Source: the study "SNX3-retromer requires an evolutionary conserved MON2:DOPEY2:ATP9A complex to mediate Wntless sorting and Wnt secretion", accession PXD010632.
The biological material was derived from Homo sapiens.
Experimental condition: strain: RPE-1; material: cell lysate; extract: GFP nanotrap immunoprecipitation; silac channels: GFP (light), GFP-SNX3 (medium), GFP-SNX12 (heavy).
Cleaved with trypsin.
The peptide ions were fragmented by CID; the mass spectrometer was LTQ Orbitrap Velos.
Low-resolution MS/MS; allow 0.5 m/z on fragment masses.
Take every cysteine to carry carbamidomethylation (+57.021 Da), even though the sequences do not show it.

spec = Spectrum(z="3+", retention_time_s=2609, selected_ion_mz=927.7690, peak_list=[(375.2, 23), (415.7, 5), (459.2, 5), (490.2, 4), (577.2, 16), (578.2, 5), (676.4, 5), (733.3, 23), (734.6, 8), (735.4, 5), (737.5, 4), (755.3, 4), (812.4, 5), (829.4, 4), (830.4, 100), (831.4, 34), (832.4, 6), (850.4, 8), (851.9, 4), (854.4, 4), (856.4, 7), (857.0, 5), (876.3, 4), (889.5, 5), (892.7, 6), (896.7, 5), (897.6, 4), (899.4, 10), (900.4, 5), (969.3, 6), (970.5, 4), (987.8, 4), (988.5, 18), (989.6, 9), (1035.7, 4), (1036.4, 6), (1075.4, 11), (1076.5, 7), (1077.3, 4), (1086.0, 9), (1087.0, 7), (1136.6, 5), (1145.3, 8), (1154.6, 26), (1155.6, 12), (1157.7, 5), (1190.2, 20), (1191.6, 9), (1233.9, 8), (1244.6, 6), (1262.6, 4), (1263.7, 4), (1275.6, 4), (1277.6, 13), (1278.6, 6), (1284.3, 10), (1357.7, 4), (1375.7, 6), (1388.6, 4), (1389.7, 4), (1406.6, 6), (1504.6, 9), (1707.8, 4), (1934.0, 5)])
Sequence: TITSAHTSSTSTSLESDSASPGVSDHGR(+6), high
Modifications: a heavy SILAC label on R28
Chemical formula: C104[13C]6H179N35O49
Error: +2.1 ppm
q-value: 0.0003
Source protein: Brefeldin A-inhibited guanine nucleotide-exchange protein 3 (ARFGEF3, Q5TH69)
Protein positions: 276-303
Protein's organism: Homo sapiens
Observed mass: 2780.285 Da
Labelled peaks: [(830.4, "y8"), (831.4, "y8 13C"), (1154.6, "y23++"), (733.3, "y7"), (375.2, "y3"), (1190.2, "y24++"), (988.5, "y10"), (577.2, "y5"), (1277.6, "y13"), (1075.4, "y11"), (899.4, "y9-H2O"), (1284.3, "y26++"), (1086.0, "y22++"), (989.6, "y10 13C"), (1504.6, "b15"), (1145.3, "y23-H2O++"), (1076.5, "y11 13C"), (1375.7, "b14"), (1244.6, "b13-H2O"), (1278.6, "y13 13C"), (1406.6, "y14"), (415.7, "y8++"), (676.4, "y6"), (459.2, "y9++"), (812.4, "y8-H2O"), (578.2, "y5 13C"), (1262.6, "b13"), (490.2, "y4"), (1035.7, "y21++"), (1263.7, "b13 13C"), (1707.8, "y17"), (1388.6, "y14-H2O"), (1357.7, "b14-H2O")]